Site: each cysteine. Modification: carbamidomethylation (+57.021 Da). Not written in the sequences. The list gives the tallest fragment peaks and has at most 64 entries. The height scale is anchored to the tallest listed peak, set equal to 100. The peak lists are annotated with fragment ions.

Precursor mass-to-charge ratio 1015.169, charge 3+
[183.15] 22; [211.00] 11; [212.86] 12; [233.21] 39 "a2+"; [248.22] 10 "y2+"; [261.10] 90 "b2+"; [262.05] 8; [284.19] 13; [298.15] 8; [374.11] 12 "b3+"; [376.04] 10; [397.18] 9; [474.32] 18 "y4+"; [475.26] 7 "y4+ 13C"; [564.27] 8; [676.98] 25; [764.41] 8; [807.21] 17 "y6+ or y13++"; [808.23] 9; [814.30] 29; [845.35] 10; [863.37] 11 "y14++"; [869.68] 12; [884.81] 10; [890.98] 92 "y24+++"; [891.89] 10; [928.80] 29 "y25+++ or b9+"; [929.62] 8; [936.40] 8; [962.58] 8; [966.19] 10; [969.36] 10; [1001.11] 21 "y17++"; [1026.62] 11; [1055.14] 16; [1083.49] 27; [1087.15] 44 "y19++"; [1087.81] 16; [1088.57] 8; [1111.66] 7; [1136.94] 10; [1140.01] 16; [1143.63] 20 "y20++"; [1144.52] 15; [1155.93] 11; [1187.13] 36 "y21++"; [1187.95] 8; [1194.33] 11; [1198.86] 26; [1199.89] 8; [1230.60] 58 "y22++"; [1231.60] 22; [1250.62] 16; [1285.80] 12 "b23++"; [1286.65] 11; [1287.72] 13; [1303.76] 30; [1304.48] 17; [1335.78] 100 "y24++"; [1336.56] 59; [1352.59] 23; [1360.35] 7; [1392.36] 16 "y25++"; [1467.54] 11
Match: LFLPLSSLGDAFGLERGQGYDWM[+15.9949]PETK
How sure: 0.99
Molecular formula: C139H207N33O42S; Calculated mass: 3042.4797 Da; Intensity explained: 49%; Backbone bonds with an ion: 10 of 26; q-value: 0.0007; Protein: Copper amine oxidase domain protein (HMPREF0389_01546, D6GTV7); Residues: 635-661; Measured neutral mass: 3042.485 Da; Order taken from the database: L1-F2, P4-L5, G9-D10, A11-G13, L14-M23, P24-E25, T26-K27

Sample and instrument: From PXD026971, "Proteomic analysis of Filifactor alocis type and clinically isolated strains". The biological material was derived from Filifactor alocis. Conditions of this sample: material: cells; medium: fastidious anaerobe agar; time: 3 days; extract: tryptic digest (PreOmics iST). Digestion enzyme: trypsin. Instrument = Orbitrap Fusion; fragmentation = HCD. The fragment scans are low resolution (about ±0.5 m/z).